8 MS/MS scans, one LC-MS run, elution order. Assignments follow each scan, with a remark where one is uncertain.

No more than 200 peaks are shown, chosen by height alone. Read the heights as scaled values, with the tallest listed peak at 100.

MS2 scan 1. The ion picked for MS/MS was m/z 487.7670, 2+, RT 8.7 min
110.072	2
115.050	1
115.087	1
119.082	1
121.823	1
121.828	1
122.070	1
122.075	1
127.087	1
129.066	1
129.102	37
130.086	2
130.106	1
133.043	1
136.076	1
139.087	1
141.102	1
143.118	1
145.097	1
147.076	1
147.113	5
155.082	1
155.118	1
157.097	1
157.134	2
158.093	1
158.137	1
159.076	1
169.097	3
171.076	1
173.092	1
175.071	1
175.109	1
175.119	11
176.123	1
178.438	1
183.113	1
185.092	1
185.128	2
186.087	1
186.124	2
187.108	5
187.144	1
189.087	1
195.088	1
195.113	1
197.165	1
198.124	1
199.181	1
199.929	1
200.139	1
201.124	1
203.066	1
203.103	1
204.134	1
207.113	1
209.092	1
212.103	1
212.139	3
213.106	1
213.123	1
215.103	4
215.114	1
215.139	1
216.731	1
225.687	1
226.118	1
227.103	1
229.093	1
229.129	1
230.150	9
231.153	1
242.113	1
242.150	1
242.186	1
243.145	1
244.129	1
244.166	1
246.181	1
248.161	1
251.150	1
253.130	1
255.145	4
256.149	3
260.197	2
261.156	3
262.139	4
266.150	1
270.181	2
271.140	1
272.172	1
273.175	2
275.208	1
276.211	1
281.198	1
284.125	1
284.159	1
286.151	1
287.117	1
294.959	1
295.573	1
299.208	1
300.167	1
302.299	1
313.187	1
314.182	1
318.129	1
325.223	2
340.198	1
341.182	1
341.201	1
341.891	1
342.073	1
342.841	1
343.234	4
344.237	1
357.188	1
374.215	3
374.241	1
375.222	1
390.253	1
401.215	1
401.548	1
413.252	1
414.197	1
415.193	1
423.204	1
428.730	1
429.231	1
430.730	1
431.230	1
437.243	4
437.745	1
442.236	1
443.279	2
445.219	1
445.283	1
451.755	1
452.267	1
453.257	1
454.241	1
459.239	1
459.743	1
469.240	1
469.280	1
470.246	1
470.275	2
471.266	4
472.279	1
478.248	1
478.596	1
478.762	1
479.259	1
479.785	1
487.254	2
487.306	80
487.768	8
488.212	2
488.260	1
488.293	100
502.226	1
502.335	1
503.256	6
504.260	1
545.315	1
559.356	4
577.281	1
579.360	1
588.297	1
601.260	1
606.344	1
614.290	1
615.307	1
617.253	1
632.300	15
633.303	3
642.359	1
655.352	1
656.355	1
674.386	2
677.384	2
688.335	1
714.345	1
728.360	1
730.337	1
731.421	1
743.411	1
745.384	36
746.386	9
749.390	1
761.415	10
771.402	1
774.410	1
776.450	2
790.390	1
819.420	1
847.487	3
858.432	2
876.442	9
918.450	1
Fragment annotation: 175.119 [y1+], 374.215 [y3+], 503.256 [y4+], 632.300 [y5+], 745.384 [y6+], 437.243 [y7++], 230.150 [b2+], 343.234 [b3+], 472.279 [b4+], 158.093 [y1-NH3+], 286.151 [y2-NH3+], 357.188 [y3-NH3+], 614.290 [y5-H2O+], 728.360 [y6-NH3+], 428.730 [y7-NH3++], 212.139 [b2-H2O+], 213.123 [b2-NH3+], 325.223 [b3-H2O+], 478.762 [parent-H2O++], 487.768 [parent++], 176.123 [y1+ iso1], 231.153 [b2+ iso1], 344.237 [b3+ iso1], 375.222 [y3+ iso1], 429.231 [y7-NH3++ iso1], 437.745 [y7++ iso1], 504.260 [y4+ iso1], 633.303 [y5+ iso1], 746.386 [y6+ iso1]
Suggested sequence: TKLEEAQR
Confidence in the match: near certain, 98%
Probably mixed in: KAVASVTATK, charge 2, m/z 488.29; its peaks: 147.113 [y1+], 200.139 [b2+], 248.161 [y2+], 299.208 [b3+], 606.344 [y6+], 677.384 [y7+], 776.450 [y8+], 847.487 [y9+]

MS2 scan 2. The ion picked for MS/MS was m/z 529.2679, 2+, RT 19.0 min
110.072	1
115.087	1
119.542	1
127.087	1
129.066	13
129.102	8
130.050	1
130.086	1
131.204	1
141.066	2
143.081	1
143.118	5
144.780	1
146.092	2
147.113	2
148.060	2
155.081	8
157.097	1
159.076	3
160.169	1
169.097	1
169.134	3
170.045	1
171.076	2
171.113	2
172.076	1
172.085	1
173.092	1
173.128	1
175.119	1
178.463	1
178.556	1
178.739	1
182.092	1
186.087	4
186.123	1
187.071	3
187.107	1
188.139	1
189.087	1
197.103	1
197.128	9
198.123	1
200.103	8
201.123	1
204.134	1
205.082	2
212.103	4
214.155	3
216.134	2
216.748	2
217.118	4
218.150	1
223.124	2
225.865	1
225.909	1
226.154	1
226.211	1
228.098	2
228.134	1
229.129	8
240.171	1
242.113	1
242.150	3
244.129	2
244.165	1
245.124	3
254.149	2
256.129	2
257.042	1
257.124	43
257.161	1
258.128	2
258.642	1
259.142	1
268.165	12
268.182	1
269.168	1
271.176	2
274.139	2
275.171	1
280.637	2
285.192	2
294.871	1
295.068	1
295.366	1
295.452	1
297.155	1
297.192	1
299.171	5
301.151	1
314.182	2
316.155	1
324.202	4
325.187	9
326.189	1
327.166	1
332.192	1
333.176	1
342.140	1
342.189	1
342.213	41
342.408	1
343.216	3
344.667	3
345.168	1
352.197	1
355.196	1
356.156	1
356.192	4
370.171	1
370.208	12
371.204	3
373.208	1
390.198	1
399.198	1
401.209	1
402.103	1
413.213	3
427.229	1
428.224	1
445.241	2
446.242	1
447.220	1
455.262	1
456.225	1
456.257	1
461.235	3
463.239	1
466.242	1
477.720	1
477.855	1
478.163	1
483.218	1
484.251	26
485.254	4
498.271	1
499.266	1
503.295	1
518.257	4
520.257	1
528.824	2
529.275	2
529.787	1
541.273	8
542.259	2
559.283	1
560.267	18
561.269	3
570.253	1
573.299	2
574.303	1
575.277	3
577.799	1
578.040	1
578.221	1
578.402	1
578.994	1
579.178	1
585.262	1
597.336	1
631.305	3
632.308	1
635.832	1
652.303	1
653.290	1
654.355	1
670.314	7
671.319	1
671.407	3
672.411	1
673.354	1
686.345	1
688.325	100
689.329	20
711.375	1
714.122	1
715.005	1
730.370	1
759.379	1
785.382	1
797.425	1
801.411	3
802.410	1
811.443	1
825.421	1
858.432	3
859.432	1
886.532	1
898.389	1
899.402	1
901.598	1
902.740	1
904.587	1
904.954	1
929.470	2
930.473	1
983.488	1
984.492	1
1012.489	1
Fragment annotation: -
Suggested sequence: unknown

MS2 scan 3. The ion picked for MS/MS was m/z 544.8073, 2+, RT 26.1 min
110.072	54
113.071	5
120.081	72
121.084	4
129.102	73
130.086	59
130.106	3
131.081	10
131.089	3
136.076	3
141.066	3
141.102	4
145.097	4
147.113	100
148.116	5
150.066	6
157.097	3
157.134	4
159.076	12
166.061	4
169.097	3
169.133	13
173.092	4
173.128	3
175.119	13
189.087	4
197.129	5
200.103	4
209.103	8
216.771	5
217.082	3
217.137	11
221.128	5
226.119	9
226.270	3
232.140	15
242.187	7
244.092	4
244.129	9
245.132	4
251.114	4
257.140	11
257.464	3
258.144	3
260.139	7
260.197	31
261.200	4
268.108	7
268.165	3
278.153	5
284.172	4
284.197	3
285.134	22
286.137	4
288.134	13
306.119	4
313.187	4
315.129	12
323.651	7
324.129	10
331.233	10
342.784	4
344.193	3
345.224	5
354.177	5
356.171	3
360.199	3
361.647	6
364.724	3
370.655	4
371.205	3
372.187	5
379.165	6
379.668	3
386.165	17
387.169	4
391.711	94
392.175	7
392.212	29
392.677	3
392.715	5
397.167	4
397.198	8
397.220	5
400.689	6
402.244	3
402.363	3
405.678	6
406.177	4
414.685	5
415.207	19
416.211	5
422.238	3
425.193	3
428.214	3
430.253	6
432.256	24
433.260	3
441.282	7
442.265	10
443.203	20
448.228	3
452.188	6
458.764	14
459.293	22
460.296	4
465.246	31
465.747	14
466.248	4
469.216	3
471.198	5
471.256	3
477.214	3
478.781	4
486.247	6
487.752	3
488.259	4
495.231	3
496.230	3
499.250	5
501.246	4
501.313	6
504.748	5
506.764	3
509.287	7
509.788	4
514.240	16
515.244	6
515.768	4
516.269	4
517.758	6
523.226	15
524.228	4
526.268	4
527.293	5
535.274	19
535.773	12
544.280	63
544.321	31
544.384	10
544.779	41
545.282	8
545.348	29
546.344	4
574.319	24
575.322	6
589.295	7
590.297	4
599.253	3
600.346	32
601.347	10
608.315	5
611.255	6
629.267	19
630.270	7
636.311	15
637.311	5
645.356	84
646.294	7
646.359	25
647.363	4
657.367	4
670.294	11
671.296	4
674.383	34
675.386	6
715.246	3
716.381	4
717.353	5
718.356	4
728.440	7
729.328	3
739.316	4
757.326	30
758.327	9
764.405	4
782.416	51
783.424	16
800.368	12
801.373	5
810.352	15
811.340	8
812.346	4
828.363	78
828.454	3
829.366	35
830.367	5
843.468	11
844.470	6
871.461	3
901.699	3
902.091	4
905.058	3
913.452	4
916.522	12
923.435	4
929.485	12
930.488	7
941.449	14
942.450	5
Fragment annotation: 175.119 [y1+], 232.140 [y2+], 345.224 [y3+], 432.256 [y4+], 674.383 [y6+], 916.522 [y7+], 458.764 [y7++], 509.287 [y8++], 173.092 [b2+], 397.220 [b3-H2O+], 145.097 [a2+], 433.260 [y4+ iso1], 509.788 [y8++ iso1], 675.386 [y6+ iso1]
Suggested sequence: ATK(gg)EISLGR
Confidence in the match: very likely, 90%

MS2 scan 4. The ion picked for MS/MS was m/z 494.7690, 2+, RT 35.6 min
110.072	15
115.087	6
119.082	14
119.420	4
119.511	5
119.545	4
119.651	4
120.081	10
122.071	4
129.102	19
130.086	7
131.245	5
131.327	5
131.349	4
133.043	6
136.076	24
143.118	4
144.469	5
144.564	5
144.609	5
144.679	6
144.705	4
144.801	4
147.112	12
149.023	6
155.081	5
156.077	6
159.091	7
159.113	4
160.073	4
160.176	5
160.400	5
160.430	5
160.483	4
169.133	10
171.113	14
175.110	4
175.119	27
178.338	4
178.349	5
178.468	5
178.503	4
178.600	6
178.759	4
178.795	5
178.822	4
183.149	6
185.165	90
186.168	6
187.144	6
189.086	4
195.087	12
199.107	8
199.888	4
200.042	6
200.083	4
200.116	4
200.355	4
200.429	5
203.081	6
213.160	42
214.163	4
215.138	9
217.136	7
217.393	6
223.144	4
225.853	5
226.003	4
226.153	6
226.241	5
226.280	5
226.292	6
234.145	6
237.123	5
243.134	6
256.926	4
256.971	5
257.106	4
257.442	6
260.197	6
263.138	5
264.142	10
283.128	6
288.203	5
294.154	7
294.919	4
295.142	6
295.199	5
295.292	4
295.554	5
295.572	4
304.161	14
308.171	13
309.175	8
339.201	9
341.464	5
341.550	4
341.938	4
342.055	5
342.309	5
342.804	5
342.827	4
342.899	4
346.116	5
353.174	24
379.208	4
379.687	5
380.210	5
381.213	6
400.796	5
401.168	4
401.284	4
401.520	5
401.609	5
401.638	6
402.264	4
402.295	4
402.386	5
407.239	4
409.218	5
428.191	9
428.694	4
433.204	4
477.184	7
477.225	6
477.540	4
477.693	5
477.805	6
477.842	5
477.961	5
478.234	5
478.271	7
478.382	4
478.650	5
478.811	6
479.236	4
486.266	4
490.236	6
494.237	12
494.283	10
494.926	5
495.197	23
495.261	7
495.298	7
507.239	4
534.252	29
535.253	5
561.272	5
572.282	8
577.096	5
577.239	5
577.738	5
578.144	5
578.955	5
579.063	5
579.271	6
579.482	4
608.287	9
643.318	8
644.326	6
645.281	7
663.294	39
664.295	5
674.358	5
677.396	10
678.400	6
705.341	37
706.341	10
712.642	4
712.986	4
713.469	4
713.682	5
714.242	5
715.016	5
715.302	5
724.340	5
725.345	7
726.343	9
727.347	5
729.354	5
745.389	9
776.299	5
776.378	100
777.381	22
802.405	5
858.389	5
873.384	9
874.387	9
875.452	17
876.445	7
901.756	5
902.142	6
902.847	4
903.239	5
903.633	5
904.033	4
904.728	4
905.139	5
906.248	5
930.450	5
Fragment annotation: 175.119 [y1+], 304.161 [y2+], 433.204 [y3+], 534.252 [y4+], 663.294 [y5+], 776.378 [y6+], 875.452 [y7+], 213.160 [b2+], 645.281 [y5-H2O+], 379.687 [y6-H2O++], 185.165 [a2+], 186.168 [a2+ iso1], 214.163 [b2+ iso1], 535.253 [y4+ iso1], 664.295 [y5+ iso1], 777.381 [y6+ iso1]
Suggested sequence: LVIETEER
Confidence in the match: very likely, 95%

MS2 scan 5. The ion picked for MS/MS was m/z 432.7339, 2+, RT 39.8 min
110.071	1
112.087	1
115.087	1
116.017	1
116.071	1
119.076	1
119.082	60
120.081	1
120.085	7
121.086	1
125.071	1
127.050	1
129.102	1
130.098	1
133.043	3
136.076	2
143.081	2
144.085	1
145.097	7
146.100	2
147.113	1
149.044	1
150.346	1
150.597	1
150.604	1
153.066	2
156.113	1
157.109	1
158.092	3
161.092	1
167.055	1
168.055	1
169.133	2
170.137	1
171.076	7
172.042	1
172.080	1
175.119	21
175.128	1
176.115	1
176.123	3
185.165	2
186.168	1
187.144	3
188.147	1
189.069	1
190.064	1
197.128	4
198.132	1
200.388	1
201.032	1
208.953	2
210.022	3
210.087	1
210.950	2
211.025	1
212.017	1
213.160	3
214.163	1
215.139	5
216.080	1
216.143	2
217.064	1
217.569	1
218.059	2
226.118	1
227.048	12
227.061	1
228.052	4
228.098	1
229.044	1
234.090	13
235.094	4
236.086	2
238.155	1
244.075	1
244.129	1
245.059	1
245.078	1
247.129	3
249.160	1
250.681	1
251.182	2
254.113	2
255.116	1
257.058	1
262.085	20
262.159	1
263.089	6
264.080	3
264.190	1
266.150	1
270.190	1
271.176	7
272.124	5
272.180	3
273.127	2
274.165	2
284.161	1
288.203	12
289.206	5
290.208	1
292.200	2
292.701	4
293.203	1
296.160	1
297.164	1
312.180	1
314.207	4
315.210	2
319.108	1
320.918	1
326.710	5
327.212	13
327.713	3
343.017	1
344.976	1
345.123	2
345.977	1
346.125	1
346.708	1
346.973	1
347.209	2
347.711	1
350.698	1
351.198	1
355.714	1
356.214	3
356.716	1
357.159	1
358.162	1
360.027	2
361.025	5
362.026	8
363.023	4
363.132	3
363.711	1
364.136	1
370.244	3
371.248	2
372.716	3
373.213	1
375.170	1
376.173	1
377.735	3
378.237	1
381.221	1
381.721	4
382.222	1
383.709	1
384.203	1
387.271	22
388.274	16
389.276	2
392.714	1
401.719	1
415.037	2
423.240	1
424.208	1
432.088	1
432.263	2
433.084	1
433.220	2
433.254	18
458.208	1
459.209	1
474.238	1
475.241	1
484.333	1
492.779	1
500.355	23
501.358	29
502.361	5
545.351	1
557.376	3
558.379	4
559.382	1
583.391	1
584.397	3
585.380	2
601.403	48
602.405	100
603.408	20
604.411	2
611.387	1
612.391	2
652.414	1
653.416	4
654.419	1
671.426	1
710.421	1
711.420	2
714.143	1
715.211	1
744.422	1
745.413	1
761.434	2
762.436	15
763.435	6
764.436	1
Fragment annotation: -
Suggested sequence: no confident match
A peptide near this m/z would explain some peaks: TC(cam)TLVLR, charge 2, m/z 431.74; its peaks: 175.119 [y1+], 262.085 [b2+], 288.203 [y2+], 363.132 [b3+], 387.271 [y3+], 500.355 [y4+], 601.403 [y5+], 761.434 [y6+]

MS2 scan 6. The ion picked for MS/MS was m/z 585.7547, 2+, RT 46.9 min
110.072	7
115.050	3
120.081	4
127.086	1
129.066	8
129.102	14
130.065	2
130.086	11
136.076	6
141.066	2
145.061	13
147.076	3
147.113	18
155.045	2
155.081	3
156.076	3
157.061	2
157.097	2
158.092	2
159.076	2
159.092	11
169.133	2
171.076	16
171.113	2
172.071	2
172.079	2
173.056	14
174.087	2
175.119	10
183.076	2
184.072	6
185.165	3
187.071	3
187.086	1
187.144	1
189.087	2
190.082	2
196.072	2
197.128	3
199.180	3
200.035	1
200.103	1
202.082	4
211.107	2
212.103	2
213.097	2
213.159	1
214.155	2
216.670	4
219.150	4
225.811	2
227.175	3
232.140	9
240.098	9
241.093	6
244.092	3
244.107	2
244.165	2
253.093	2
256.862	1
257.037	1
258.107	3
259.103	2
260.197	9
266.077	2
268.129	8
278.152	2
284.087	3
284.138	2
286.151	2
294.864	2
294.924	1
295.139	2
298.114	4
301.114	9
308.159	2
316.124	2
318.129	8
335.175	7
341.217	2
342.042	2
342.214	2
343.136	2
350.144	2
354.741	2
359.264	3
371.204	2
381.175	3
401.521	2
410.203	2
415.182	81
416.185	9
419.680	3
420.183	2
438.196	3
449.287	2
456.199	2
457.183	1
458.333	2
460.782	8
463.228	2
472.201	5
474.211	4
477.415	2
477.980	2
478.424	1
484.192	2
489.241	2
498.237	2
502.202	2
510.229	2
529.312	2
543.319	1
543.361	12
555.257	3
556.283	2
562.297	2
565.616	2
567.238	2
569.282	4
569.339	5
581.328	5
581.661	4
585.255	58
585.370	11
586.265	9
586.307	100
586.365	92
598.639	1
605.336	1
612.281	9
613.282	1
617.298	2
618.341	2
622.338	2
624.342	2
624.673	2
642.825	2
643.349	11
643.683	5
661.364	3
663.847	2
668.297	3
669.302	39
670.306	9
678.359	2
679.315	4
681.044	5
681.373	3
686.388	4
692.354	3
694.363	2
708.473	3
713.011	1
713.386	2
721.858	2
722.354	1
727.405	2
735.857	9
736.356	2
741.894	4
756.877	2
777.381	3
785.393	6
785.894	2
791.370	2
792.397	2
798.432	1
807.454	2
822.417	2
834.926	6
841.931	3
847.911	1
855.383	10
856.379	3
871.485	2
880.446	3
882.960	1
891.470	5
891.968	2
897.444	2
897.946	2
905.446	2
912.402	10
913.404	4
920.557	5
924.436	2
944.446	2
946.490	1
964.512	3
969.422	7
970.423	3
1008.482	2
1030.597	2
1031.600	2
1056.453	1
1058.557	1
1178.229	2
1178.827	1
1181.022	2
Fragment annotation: -
Suggested sequence: not identified

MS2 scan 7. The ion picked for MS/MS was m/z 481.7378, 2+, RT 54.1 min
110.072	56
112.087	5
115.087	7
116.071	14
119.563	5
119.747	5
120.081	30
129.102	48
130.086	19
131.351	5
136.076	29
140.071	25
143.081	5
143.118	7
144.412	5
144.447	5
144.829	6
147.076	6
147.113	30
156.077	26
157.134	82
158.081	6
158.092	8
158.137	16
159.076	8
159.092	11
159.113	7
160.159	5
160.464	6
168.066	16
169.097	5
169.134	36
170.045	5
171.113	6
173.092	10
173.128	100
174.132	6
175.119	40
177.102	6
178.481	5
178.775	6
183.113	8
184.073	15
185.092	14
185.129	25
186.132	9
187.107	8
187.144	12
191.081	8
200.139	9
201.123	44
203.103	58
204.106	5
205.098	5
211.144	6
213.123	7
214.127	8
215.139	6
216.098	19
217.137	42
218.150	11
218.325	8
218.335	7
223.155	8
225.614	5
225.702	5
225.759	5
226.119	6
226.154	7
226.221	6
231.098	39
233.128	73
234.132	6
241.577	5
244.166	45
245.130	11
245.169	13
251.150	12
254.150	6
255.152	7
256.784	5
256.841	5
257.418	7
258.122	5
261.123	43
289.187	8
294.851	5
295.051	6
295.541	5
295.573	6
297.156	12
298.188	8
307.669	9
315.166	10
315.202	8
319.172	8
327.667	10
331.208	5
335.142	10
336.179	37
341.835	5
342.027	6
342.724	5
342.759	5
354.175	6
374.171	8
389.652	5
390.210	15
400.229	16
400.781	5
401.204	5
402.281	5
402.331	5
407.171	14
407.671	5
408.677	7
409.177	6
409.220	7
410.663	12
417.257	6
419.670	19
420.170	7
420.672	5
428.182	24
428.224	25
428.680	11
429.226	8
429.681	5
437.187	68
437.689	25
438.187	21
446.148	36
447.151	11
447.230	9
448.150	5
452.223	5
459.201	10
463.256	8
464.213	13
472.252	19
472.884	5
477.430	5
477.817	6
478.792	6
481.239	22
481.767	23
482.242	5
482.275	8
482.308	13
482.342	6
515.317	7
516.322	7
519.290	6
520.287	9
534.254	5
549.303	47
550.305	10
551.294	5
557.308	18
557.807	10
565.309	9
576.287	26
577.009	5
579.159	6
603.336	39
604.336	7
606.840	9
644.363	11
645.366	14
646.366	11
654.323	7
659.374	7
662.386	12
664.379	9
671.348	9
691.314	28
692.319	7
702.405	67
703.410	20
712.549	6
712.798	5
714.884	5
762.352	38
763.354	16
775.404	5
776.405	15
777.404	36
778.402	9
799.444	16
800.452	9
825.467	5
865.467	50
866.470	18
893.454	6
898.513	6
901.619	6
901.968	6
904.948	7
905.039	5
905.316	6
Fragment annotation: 175.119 [y1+], 319.172 [y3+], 390.210 [y4+], 576.287 [y5+], 691.314 [y6+], 762.352 [y7+], 201.123 [b2+], 158.092 [y1-NH3+], 183.113 [b2-H2O+], 254.150 [b3-H2O+], 173.128 [a2+], 244.166 [a3+], 112.087 [R-NH3 immonium], 159.092 [W immonium], 174.132 [a2+ iso1], 245.169 [a3+ iso1], 692.319 [y6+ iso1], 763.354 [y7+ iso1]
Suggested sequence: SLADWAGSR
Confidence in the match: very likely, 95%
Probably mixed in: TEVSQVHLPYAAK, charge 3, m/z 481.59; its peaks: 147.113 [y1+], 218.150 [y2+], 231.098 [b2+], 289.187 [y3+], 549.303 [y5+], 662.386 [y6+], 799.444 [y7+], 898.513 [y8+]

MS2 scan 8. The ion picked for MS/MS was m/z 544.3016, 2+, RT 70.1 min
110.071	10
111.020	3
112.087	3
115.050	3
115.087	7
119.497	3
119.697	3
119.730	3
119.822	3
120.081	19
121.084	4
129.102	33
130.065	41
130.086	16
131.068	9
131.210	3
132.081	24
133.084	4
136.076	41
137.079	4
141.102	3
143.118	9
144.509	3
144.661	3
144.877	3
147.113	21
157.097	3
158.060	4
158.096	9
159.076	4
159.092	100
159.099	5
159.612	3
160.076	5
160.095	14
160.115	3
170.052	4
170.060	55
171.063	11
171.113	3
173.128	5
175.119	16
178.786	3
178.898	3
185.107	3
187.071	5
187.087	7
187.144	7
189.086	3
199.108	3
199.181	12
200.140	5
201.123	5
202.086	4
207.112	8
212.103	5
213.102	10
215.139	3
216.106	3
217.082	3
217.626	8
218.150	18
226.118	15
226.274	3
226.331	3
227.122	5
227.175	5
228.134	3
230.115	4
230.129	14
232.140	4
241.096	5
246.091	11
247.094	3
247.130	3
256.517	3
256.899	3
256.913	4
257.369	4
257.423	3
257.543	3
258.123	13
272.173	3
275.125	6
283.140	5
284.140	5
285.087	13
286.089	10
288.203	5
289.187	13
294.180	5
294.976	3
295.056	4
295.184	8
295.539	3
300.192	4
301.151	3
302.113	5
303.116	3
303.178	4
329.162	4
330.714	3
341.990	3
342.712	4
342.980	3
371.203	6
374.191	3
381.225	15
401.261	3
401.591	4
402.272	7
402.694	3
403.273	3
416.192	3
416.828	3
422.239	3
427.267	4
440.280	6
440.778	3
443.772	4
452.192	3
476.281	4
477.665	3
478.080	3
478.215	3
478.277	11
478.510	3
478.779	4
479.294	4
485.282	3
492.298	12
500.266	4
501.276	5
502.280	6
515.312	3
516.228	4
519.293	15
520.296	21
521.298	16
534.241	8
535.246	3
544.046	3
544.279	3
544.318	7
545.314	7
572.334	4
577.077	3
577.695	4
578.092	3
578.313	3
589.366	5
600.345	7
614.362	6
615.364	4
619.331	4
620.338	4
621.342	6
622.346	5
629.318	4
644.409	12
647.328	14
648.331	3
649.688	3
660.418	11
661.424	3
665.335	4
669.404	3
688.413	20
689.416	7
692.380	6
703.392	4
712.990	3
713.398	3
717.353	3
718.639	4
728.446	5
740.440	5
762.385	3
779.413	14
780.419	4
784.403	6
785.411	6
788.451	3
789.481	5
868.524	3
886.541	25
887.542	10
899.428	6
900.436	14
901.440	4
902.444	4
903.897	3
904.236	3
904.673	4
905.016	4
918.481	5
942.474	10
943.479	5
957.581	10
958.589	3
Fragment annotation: -
Suggested sequence: no peptide assigned

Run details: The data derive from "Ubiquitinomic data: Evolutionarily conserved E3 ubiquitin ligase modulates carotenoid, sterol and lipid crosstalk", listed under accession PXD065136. Species: Phaffia rhodozyma. Sample details: strain: CBS 6938; genotype: wild type; material: cells; time: 12 h culture; extract: K-ε-GG ubiquitin remnant peptide enrichment. Proteins were subjected to digestion with trypsin. For these measurements the instrument was Q Exactive HF-X and fragmentation was done by HCD.